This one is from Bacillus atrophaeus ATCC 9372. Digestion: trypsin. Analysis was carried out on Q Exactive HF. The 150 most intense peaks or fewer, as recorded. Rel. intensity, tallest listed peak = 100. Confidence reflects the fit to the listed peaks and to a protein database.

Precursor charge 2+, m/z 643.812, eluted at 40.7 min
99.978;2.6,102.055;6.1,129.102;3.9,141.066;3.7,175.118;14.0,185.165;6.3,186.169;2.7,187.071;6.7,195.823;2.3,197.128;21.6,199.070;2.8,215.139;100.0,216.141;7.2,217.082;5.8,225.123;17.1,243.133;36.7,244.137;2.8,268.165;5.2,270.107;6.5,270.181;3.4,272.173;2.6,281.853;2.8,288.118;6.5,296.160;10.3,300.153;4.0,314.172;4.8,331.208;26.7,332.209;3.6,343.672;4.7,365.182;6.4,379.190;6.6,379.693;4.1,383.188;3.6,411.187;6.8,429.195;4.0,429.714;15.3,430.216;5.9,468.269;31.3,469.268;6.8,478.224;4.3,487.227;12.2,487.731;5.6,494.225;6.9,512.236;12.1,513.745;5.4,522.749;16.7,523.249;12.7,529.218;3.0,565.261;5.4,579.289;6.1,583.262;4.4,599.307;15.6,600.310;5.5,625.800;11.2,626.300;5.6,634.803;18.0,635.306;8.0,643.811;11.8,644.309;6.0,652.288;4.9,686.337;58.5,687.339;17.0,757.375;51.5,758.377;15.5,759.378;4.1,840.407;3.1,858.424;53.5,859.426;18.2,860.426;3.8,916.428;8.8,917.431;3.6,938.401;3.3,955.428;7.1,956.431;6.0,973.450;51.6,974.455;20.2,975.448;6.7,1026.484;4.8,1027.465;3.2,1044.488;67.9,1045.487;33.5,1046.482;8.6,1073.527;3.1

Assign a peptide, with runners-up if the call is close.
1. ELADTASMHGVR - very high, 99%

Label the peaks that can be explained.
175.118 y1 | 331.208 y3 | 468.269 y4 | 599.307 y5 | 686.337 y6 | 343.672 y6²⁺ | 757.375 y7 | 379.190 y7²⁺ | 858.424 y8 | 429.714 y8²⁺ | 973.450 y9 | 487.227 y9²⁺ | 1044.488 y10 | 522.749 y10²⁺ | 579.289 y11²⁺ | 243.133 b2 | 314.172 b3 | 429.195 b4 | 840.407 y8-H2O | 955.428 y9-H2O | 478.224 y9-H2O²⁺ | 1026.484 y10-H2O | 1027.465 y10-NH3 | 513.745 y10-H2O²⁺ | 225.123 b2-H2O | 296.160 b3-H2O | 411.187 b4-H2O | 512.236 b5-H2O | 938.401 b9-H2O | 102.055 a1 | 215.139 a2 | 634.803 precursor-H2O²⁺ | 643.811 precursor²⁺ | 187.071 AD internal | 199.070 DT-H2O internal | 217.082 DT internal | 270.107 ADT-H2O internal | 288.118 ADT internal | 300.153 LAD internal | 216.141 a2 iso1 | 244.137 b2 iso1 | 332.209 y3 iso1 | 379.693 y7²⁺ iso1 | 430.216 y8²⁺ iso1 | 469.268 y4 iso1 | 487.731 y9²⁺ iso1 | 523.249 y10²⁺ iso1 | 600.310 y5 iso1 | 635.306 precursor-H2O²⁺ iso1 | 644.309 precursor²⁺ iso1 | 687.339 y6 iso1 | 758.377 y7 iso1 | 759.378 y7 iso2 | 859.426 y8 iso1 | 860.426 y8 iso2 | 956.431 y9-H2O iso1 | 974.455 y9 iso1 | 1045.487 y10 iso1 | 1046.482 y10 iso2

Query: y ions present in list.
y1, y3, y4, y5, y6, y7, y8, y9, y10 and y11.

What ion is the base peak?
Ion: a2. m/z: 215.139. Corresponds to the first 2 residues (EL), charge 1+, minus CO.

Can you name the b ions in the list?
b2, b3 and b4.

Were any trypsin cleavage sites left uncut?
There are none.